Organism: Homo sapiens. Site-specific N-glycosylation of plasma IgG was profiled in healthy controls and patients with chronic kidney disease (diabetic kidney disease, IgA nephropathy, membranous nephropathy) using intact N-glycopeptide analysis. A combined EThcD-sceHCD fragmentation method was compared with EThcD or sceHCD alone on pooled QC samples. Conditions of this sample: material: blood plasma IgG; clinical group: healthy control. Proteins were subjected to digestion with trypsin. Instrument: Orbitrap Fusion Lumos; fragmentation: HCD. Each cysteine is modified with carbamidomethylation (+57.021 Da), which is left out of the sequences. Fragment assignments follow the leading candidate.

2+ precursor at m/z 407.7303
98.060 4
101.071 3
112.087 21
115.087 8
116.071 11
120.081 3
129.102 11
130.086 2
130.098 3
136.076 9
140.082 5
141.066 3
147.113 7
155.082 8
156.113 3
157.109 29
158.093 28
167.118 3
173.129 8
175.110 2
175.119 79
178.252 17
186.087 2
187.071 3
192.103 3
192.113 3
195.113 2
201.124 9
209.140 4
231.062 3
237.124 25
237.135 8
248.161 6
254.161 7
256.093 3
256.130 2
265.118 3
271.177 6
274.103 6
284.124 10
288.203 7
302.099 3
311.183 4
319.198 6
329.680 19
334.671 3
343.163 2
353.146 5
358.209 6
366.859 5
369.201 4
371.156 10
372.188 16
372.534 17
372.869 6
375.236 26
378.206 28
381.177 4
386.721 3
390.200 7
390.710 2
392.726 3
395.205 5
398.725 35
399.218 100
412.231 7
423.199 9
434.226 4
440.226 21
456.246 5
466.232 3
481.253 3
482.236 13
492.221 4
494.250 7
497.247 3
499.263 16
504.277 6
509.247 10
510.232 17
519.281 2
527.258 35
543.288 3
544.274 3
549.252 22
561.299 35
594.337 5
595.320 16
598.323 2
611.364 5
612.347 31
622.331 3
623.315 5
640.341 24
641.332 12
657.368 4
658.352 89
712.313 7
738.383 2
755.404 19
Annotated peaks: {"175.119": "y1", "288.203": "y2", "561.299": "y5", "658.352": "y6", "329.680": "y6 2+", "254.161": "b2", "412.231": "b4", "527.258": "b5", "640.341": "b6", "157.109": "y1-H2O", "158.093": "y1-NH3", "271.177": "y2-NH3", "237.124": "y4-NH3 2+", "543.288": "y5-H2O", "544.274": "y5-NH3", "641.332": "y6-NH3", "237.135": "b2-NH3", "395.205": "b4-NH3", "509.247": "b5-H2O", "510.232": "b5-NH3", "622.331": "b6-H2O", "623.315": "b6-NH3", "499.263": "a5", "612.347": "a6", "398.725": "precursor-H2O 2+", "399.218": "precursor-NH3 2+", "256.093": "internal ASD-H2O", "256.130": "internal PAS", "274.103": "internal ASD", "371.156": "internal PASD", "112.087": "R-NH3 immonium"}
Putative peptide: RPASDIR 0.95
Modifications: none
Elemental formula: C33H59N13O11
Calculated monoisotopic mass: 813.4457 Da
Bonds covered: 5 of 6
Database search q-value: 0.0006
Protein: Acid-sensing ion channel 3 (ASIC3, Q9UHC3)
Position in protein: 12-18
Species: Homo sapiens
Measured neutral mass: 813.446 Da
Order not shown by the fragments: A3-S4